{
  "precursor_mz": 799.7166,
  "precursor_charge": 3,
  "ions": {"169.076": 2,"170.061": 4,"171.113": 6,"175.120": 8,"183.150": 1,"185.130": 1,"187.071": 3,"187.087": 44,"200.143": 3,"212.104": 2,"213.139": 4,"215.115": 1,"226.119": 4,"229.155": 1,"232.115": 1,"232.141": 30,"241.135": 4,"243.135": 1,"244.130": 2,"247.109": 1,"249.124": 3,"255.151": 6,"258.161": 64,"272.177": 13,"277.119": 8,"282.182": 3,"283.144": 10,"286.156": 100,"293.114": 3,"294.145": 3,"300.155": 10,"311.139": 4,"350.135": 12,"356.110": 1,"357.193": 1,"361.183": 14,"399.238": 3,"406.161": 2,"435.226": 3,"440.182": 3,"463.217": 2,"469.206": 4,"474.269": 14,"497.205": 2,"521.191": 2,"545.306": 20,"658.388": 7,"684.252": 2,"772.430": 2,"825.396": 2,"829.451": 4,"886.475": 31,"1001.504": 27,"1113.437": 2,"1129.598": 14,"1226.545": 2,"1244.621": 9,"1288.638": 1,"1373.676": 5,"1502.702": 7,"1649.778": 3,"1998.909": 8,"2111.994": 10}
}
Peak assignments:
| m/z | ion |
|---|---|
| 175.120 | y1 +R |
| 232.141 | y2 +G |
| 361.183 | y3 +E |
| 474.269 | y4 +L |
| 545.306 | y5 +A |
| 658.388 | y6 +L |
| 772.430 | y7 +N |
| 829.451 | y8 +G |
| 886.475 | y9 +G |
| 1001.504 | y10 +D |
| 1129.598 | y11 +K |
| 1244.621 | y12 +D |
| 1373.676 | y13 +E |
| 1502.702 | y14 +E |
| 1649.778 | y15 +F |
| 825.396 | y15^2+ |
| 1998.909 | y18 +GEY |
| 2111.994 | y19 +L |
| 286.156 | b2 +VW |
| 399.238 | b3 +L |
| 215.115 | y2-NH3 |
| 435.226 | y9-NH3^2+ |
| 258.161 | a2 |
| 171.113 | LG internal |
| 185.130 | LA internal |
| 187.071 | GE internal |
| 243.135 | LE internal |
| 244.130 | DK internal |
| 249.124 | FE-CO internal |
| 277.119 | FE internal |
| 283.144 | YF-CO internal |
| 293.114 | EY internal |
| 300.155 | LGE internal |
| 311.139 | YF internal |
| 350.135 | GEY internal |
| 357.193 | WLG internal |
| 406.161 | FEE internal |
| 440.182 | EYF internal |
| 463.217 | LGEY internal |
| 497.205 | GEYF internal |
| 521.191 | FEED internal |
Potential peptides:
1. VWLGEYFEEDKDGGNLALEGR, confident, 98%
Modifications: none
Molecular formula: C107H157N27O36
Explained intensity: 81%
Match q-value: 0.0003
Organism: Sordaria macrospora
Neutral mass: 2396.128 Da
Stretches of unproven order: V1-W2, G4-Y6

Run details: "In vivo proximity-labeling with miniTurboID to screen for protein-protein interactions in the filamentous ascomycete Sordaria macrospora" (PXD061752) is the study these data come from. Taxon: Sordaria macrospora. The digesting enzyme was trypsin. MS instrument: Q Exactive HF. Fragments with a clear isotope pattern were recalculated as singly charged ions.